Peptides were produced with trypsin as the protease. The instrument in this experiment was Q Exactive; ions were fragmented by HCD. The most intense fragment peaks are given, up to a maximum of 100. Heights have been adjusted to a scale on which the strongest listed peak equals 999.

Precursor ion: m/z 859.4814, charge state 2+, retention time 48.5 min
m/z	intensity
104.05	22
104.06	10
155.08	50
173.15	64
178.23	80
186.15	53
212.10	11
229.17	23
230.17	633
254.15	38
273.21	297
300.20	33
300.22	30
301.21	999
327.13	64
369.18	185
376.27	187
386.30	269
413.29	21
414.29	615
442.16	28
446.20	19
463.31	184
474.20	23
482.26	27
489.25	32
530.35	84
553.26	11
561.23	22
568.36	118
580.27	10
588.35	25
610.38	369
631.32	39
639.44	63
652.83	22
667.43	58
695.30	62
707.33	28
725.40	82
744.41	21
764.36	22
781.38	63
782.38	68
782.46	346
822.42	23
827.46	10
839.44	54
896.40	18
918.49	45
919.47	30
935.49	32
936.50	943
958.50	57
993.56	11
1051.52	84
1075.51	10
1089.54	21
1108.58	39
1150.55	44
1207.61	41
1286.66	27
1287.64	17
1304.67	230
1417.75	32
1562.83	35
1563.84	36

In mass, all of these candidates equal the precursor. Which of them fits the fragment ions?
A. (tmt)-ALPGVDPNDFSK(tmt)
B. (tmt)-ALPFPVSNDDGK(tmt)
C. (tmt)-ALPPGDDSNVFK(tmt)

(tmt)-ALPGVDPNDFSK(tmt), choice A.

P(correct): 0.99
Explained peaks: internal PG (155.08); internal PN (212.10); intact tag (230.17); internal PGV (254.15); a1 (273.21); b1 (301.21); internal DPN (327.13); internal PGVD (369.18); y1 (376.27); a2 (386.30); b2 (414.29); internal DPND (442.16); y2 (463.31); internal PNDF (474.20); internal PNDFS (561.23); b4 (568.36); internal PGVDPN (580.27); y3 (610.38); a5 (639.44); y10++ (652.83); b5 (667.43); y4 (725.40); b6 (782.46); y5-NH3 (822.42); y5 (839.44); y6-H2O (918.49); y6-NH3 (919.47); y6 (936.50); b8 (993.56); y7 (1051.52); b9 (1108.58); y9 (1207.61); y10-H2O (1286.66); y10-NH3 (1287.64); y10 (1304.67); y11 (1417.75)